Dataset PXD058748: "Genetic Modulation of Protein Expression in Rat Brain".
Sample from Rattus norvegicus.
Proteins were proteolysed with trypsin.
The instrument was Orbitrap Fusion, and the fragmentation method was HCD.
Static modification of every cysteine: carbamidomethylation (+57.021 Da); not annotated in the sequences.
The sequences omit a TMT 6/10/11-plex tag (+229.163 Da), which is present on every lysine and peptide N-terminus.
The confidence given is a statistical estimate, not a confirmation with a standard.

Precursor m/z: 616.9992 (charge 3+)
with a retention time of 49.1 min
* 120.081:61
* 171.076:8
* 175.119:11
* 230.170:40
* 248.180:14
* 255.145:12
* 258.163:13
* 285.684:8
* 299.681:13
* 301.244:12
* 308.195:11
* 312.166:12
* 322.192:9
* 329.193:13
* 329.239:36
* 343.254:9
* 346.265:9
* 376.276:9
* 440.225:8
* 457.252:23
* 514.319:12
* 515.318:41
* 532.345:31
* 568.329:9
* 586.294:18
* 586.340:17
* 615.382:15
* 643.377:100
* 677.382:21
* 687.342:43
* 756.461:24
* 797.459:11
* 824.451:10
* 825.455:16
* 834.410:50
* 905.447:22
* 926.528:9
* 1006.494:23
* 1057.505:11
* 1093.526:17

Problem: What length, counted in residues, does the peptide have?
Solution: A total of 14 residues.

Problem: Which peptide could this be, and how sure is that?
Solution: VWQLSTAFTEQGPR
Estimated probability: 99%
Other possibilities: none

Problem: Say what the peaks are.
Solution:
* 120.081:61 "immonium F"
* 171.076:8 "unknown"
* 175.119:11 "y1"
* 230.170:40 "intact tag"
* 248.180:14 "unknown"
* 255.145:12 "y2-17"
* 258.163:13 "unknown"
* 285.684:8 "unknown"
* 299.681:13 "unknown"
* 301.244:12 "a1"
* 308.195:11 "unknown"
* 312.166:12 "y3-17"
* 322.192:9 "unknown"
* 329.193:13 "y3"
* 329.239:36 "b1"
* 343.254:9 "unknown"
* 346.265:9 "unknown"
* 376.276:9 "unknown"
* 440.225:8 "y4-17"
* 457.252:23 "y4"
* 514.319:12 "unknown"
* 515.318:41 "b2"
* 532.345:31 "unknown"
* 568.329:9 "unknown"
* 586.294:18 "y5"
* 586.340:17 "unknown"
* 615.382:15 "a3"
* 643.377:100 "b3"
* 677.382:21 "unknown"
* 687.342:43 "y6"
* 756.461:24 "b4"
* 797.459:11 "unknown"
* 824.451:10 "unknown"
* 825.455:16 "unknown"
* 834.410:50 "y7"
* 905.447:22 "y8"
* 926.528:9 "b6-18"
* 1006.494:23 "y9"
* 1057.505:11 "unknown"
* 1093.526:17 "y10"